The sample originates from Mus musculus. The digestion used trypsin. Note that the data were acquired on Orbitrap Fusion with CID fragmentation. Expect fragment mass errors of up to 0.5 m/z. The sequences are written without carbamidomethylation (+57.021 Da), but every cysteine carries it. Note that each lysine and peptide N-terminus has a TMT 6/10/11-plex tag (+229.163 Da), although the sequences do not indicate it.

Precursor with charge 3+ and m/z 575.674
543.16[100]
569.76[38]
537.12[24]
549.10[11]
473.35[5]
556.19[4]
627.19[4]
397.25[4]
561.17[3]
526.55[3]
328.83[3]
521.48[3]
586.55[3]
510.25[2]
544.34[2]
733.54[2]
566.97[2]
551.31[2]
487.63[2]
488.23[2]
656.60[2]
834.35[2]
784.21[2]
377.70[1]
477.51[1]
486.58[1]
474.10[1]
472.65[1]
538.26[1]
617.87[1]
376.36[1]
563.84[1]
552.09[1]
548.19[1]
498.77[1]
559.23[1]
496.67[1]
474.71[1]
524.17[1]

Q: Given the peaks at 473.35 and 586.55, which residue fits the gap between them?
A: The observed gap, 113.20, agrees with the residue mass of leucine or isoleucine (L/I), 113.08.

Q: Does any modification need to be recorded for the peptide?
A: The answer is yes: phosphorylation on S2.

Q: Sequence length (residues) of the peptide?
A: Peptide length = 8 residues.

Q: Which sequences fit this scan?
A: KS(ph)HTFLPK (prob. 0.98)

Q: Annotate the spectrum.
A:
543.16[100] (precursor-H3PO4 3+)
569.76[38] (none)
537.12[24] (none)
549.10[11] (none)
473.35[5] (y2)
556.19[4] (none)
627.19[4] (none)
397.25[4] (b3-H3PO4 2+)
561.17[3] (none)
526.55[3] (none)
328.83[3] (b2-H3PO4 2+)
521.48[3] (b5-H3PO4 2+)
586.55[3] (y3)
510.25[2] (none)
544.34[2] (none)
733.54[2] (y4)
566.97[2] (none)
551.31[2] (none)
487.63[2] (none)
488.23[2] (none)
656.60[2] (none)
834.35[2] (none)
784.21[2] (none)
377.70[1] (none)
477.51[1] (none)
486.58[1] (none)
474.10[1] (none)
472.65[1] (none)
538.26[1] (none)
617.87[1] (none)
376.36[1] (none)
563.84[1] (none)
552.09[1] (none)
548.19[1] (none)
498.77[1] (none)
559.23[1] (none)
496.67[1] (none)
474.71[1] (none)
524.17[1] (none)

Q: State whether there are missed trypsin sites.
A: Count: 1. Location: after K1.

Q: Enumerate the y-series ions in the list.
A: y2, y3 and y4.

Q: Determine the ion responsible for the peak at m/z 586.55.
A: Assignment for m/z 586.55: y3, i.e. the last 3 residues (LPK), charge 1+.